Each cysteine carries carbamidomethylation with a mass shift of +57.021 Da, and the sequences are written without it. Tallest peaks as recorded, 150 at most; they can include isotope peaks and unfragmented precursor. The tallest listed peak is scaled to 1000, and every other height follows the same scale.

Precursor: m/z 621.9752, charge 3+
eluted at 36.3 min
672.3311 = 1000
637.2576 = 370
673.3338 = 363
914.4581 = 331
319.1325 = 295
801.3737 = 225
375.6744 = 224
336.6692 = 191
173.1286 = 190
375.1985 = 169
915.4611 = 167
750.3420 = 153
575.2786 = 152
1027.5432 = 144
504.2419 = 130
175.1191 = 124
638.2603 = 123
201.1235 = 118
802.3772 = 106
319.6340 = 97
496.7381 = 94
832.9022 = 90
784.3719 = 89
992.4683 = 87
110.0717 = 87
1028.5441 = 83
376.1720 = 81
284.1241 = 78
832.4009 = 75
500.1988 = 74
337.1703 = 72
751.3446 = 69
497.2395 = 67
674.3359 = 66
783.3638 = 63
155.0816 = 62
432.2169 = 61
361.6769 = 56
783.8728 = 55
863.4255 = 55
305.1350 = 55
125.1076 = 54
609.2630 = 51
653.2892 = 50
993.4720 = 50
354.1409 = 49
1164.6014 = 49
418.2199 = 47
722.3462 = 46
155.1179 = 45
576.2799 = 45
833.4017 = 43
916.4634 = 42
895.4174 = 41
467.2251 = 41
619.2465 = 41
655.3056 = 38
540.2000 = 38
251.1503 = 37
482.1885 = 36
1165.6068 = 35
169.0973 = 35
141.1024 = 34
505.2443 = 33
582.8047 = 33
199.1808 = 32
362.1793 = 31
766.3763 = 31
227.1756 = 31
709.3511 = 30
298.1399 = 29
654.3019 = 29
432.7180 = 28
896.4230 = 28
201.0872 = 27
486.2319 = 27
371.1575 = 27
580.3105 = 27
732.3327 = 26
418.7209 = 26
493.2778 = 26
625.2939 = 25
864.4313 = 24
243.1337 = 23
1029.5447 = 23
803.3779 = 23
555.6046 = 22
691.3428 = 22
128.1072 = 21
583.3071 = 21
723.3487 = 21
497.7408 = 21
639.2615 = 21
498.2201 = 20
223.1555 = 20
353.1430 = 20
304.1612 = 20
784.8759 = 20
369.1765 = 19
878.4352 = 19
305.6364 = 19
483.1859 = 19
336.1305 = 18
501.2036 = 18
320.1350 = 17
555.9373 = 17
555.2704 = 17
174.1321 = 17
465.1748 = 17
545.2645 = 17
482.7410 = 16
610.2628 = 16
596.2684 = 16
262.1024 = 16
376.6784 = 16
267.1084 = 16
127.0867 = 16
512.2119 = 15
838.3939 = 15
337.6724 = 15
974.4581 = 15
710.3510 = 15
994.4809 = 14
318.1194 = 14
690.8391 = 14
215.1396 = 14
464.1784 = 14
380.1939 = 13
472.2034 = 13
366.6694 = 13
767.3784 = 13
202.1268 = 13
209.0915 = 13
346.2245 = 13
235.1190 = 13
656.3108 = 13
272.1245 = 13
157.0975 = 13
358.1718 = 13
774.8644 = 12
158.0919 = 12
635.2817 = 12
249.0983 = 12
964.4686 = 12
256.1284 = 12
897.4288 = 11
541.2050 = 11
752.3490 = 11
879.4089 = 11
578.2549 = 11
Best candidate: LSPGESEHLLEPAEAER
How sure: 99%
Runners-up: none
Modifications: none; Monoisotopic mass: 1862.9010 Da; Matched intensity: 67%; Bond coverage: 12 of 16; From protein: Tumor necrosis factor receptor superfamily member 10B (TNFRSF10B, O14763); Taxon: Homo sapiens; Observed mass: 1862.904 Da
Ion assignments:
110.0717 → H immonium
127.0867 → PG-CO internal
141.1024 → PA-CO internal
155.0816 → PG internal
158.0919 → y_1-NH3
169.0973 → PA internal
173.1286 → a_2
174.1321 → a_2 13C
175.1191 → y_1
199.1808 → LL-CO internal
201.0872 → AE internal
201.1235 → b_2
202.1268 → b_2 13C
215.1396 → LE-CO internal
223.1555 → HL-CO internal
227.1756 → LL internal
243.1337 → LE internal
249.0983 → EH-H2O internal
251.1503 → HL internal
267.1084 → EH internal
272.1245 → AEA internal
284.1241 → PGE internal
298.1399 → EPA internal
304.1612 → y_2
336.1305 → SEH-H2O internal
336.6692 → y_6^2+
337.1703 → y_6^2+ 13C
337.6724 → y_6^2+ 13C2
354.1409 → SEH internal
358.1718 → y_3-NH3
362.1793 → EHL-H2O internal
369.1765 → PAEA internal
371.1575 → SPGE internal
375.1985 → y_3
380.1939 → EHL internal
467.2251 → SEHL internal
483.1859 → ESEH internal
486.2319 → y_4-H2O
493.2778 → EHLL internal
498.2201 → PAEAE internal
500.1988 → PGESE internal
501.2036 → PGESE internal 13C
504.2419 → y_4
505.2443 → y_4 13C
555.2704 → y_15^3+
555.6046 → y_15^3+ 13C
555.9373 → y_15^3+ 13C2
575.2786 → y_5
576.2799 → y_5 13C
582.8047 → y_10^2+
583.3071 → y_10^2+ 13C
637.2576 → PGESEH internal
638.2603 → PGESEH internal 13C
639.2615 → PGESEH internal 13C2
655.3056 → y_6-NH3
656.3108 → y_6-NH3 13C
672.3311 → y_6
673.3338 → y_6 13C
674.3359 → y_6 13C2
690.8391 → y_12^2+
691.3428 → y_12^2+ 13C
774.8644 → y_14-H2O^2+
783.3638 → y_7-H2O
801.3737 → y_7
802.3772 → y_7 13C
803.3779 → y_7 13C2
832.4009 → y_15^2+
832.9022 → y_15^2+ 13C
833.4017 → y_15^2+ 13C2
914.4581 → y_8
915.4611 → y_8 13C
916.4634 → y_8 13C2
1027.5432 → y_9
1028.5441 → y_9 13C
1029.5447 → y_9 13C2
1164.6014 → y_10
1165.6068 → y_10 13C

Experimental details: Material from Homo sapiens was analysed. Fragmentation mode: HCD.